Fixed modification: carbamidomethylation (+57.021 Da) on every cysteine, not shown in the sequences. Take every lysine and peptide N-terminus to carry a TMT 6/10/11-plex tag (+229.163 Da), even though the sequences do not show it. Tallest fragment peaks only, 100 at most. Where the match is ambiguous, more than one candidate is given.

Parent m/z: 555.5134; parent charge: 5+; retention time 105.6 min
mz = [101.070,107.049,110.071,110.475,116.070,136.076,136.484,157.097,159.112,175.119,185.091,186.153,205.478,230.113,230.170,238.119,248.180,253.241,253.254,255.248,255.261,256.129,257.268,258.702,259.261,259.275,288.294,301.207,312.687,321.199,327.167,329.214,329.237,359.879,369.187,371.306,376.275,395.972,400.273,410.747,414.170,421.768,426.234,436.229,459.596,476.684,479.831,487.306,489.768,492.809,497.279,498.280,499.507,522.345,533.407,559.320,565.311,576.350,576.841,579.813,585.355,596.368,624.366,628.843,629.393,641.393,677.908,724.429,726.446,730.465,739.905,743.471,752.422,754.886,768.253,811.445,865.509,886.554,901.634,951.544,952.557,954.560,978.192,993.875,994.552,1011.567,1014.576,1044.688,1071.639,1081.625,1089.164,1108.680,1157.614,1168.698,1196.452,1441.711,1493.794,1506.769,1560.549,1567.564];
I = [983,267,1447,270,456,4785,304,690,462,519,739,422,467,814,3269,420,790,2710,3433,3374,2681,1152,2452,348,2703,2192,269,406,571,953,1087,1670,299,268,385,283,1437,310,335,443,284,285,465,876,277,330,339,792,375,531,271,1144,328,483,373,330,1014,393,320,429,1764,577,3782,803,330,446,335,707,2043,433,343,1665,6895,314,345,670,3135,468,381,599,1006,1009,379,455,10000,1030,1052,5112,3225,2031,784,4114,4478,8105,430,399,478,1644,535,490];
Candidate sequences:
- AVSHQLEYVYSVPSAAVPNRK (99%)
Chemical formula: C120[13C]8H203N31[15N]2O35
Theoretical neutral mass: 2772.5328 Da
Mass error: -0.8 ppm
Backbone bonds with an ion: 17 of 20
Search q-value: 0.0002
Protein match: Uncharacterized protein (MGAL_10B060635, A0A8B6GB76)
Location: 138-158
Protein's organism: Mytilus galloprovincialis
Order not fixed by the main ion series: P18-R20
Matched peaks: {"994.552": "b7", "1168.698": "y9", "752.422": "b5", "136.076": "immonium Y", "1157.614": "b8", "624.366": "b4", "230.170": "cleaved tag", "1071.639": "y8", "865.509": "b6", "726.446": "y4-NH3", "743.471": "y4", "1506.769": "b11", "110.071": "immonium H", "376.275": "y1", "256.129": "int. PSA", "327.167": "int. PSAA", "1011.567": "y16++", "101.070": "immonium Q", "230.113": "int. SAA", "628.843": "b9++", "487.306": "b3", "185.091": "int. PS", "724.429": "a5", "157.097": "int. PS-CO", "596.368": "a4", "312.687": "b4++", "492.809": "y7++", "426.234": "int. PSAAV", "238.119": "int. PSA-H2O", "301.207": "b1", "400.273": "b2", "677.908": "y11++", "629.393": "y3-NH3", "421.768": "y5++"}

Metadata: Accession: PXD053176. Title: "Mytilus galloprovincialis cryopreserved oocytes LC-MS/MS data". The sample material stems from Mytilus galloprovincialis. Protease for the digest: trypsin. These spectra were measured on LTQ Orbitrap Elite.